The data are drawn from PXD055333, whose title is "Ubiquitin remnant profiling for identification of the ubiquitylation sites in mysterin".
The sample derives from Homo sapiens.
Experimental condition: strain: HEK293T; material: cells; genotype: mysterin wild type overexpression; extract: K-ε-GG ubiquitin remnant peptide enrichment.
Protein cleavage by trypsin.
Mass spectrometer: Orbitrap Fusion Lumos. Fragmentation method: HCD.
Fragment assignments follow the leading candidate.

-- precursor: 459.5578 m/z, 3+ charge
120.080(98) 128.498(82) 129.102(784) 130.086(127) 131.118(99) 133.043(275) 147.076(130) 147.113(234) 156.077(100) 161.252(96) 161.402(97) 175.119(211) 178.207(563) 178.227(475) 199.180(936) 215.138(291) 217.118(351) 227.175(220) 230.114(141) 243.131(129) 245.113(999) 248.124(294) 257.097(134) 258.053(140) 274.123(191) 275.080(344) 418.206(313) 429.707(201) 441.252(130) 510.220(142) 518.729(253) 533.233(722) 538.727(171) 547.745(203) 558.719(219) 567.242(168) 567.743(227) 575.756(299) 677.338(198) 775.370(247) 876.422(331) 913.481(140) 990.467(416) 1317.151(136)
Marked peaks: 199.180 is a_2 | 533.233 is y_4 | 990.467 is y_7 | 876.422 is y_6 | 418.206 is y_3 | 575.756 is y_8 2+ | 133.043 is imm C(cam) | 775.370 is y_5 | 567.743 is y_8-NH3 2+ isotope | 227.175 is b_2 | 175.119 is y_1 | 429.707 is y_6-H2O 2+ | 567.242 is y_8-NH3 2+
First choice: IIC(+57.02)NTK(+114.04)DNER - secure
PTMs: carbamidomethylation on C3 and a diglycine remnant of ubiquitin on K6; Elemental formula: C54H93N19O21S; Monoisotopic mass: 1375.6514 Da; Precursor mass error: +0.1 ppm; Cleavages seen: 7 of 9; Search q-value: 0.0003; Source protein: Thioredoxin reductase 1, cytoplasmic (TXNRD1, Q16881); Protein's organism: Homo sapiens; Residues whose order the peaks leave open: N8-E9